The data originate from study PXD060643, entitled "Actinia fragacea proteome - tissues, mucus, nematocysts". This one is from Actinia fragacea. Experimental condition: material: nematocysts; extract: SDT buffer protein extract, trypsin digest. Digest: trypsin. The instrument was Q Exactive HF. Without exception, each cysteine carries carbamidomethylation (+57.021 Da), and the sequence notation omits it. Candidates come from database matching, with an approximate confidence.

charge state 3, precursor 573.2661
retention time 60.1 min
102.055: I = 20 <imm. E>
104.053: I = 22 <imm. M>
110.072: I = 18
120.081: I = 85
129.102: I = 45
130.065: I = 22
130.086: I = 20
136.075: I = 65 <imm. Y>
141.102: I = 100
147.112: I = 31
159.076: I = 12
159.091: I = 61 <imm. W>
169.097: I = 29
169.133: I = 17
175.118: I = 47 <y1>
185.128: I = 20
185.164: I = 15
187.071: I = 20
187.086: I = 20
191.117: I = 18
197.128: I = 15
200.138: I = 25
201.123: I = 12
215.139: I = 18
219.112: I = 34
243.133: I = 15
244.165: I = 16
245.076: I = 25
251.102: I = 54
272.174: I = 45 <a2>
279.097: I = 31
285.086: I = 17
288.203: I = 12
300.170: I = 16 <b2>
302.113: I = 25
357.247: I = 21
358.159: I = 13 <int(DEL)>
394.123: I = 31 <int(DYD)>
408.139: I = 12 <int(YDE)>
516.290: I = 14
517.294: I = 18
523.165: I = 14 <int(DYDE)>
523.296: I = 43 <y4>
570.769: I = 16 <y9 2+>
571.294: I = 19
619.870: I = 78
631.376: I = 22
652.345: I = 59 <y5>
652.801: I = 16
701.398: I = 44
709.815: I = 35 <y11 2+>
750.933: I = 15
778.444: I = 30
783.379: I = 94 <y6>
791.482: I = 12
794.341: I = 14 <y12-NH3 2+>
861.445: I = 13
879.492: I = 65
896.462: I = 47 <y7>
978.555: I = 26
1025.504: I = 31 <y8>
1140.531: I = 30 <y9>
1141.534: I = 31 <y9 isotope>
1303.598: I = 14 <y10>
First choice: IWDYDELMEGYKR (confidence 0.99)
PTMs: none
Elemental formula: C78H112N18O24S
Theoretical neutral mass: 1716.7818 Da
Intensity explained: 40%
Precursor neutral mass: 1716.776 Da